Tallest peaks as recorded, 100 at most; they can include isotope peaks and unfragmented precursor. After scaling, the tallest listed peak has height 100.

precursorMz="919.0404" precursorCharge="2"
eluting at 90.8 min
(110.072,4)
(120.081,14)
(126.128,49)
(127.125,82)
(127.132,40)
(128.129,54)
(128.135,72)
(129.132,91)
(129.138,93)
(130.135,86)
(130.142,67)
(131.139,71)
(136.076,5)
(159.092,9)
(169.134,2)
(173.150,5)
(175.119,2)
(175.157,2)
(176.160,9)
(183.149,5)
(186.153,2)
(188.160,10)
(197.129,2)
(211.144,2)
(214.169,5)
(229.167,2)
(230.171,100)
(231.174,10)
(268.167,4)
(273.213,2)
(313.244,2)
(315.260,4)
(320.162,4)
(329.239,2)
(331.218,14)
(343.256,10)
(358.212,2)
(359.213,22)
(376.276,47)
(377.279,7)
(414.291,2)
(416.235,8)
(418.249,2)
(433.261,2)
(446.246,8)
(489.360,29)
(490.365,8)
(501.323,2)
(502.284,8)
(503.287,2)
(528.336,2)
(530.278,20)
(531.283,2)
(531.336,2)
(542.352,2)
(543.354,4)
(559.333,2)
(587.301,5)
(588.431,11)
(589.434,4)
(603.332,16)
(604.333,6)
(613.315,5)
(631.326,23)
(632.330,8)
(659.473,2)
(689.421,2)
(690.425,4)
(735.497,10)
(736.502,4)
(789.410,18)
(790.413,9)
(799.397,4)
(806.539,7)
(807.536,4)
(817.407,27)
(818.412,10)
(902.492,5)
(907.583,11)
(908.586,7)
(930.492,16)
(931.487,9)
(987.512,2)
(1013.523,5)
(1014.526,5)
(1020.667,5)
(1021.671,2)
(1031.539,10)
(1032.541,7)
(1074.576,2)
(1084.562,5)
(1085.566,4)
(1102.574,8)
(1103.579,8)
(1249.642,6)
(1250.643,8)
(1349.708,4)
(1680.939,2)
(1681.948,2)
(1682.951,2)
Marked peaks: 376.276: y1, 489.360: y2, 588.431: y3, 735.497: y4, 806.539: y5, 907.583: y6, 1020.667: y7, 359.213: b1, 416.235: b2, 530.278: b3, 631.326: b4, 817.407: b5, 930.492: b6, 1031.539: b7, 1102.574: b8, 1249.642: b9, 613.315: b4-H2O, 799.397: b5-H2O, 1013.523: b7-H2O, 1084.562: b8-H2O, 331.218: a1, 502.284: a3, 603.332: a4, 789.410: a5, 902.492: a6, 1074.576: a8, 320.162: int TAF, 120.081: imm. F, 159.092: imm. W, 230.171: tag ion, 126.128: reporter ion, 127.125: reporter ion, 127.132: reporter ion, 128.129: reporter ion, 128.135: reporter ion, 129.132: reporter ion, 129.138: reporter ion, 130.135: reporter ion, 130.142: reporter ion, 131.139: reporter ion, 231.174: tag ion iso1, 377.279: y1 iso1, 490.365: y2 iso1, 503.287: a3 iso1, 531.283: b3 iso1, 589.434: y3 iso1, 604.333: a4 iso1, 632.330: b4 iso1, 736.502: y4 iso1, 790.413: a5 iso1, 807.536: y5 iso1, 818.412: b5 iso1, 908.586: y6 iso1, 931.487: b6 iso1, 1014.526: b7-H2O iso1, 1021.671: y7 iso1, 1032.541: b7 iso1, 1085.566: b8-H2O iso1, 1103.579: b8 iso1, 1250.643: b9 iso1
ID: (tmt)-EGNTWLTAFVLK(tmt), confident
Mods: a TMT 6/10/11-plex tag on the N-terminus and a TMT 6/10/11-plex tag on K12
Formula: C81[13C]8H139N17[15N]2O22
Calculated mass: 1836.0551 Da
Share of listed intensity explained: 91%
Backbone bonds with an ion: 11 of 11
Measured neutral mass: 1836.066 Da
Stretches of unproven order: none

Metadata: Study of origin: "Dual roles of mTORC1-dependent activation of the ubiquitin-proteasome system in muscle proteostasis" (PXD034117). Sample: Mus musculus. Sample details: material: skeletal muscle. The peptides come from proteins digested with trypsin. The instrument in this experiment was Q Exactive HF.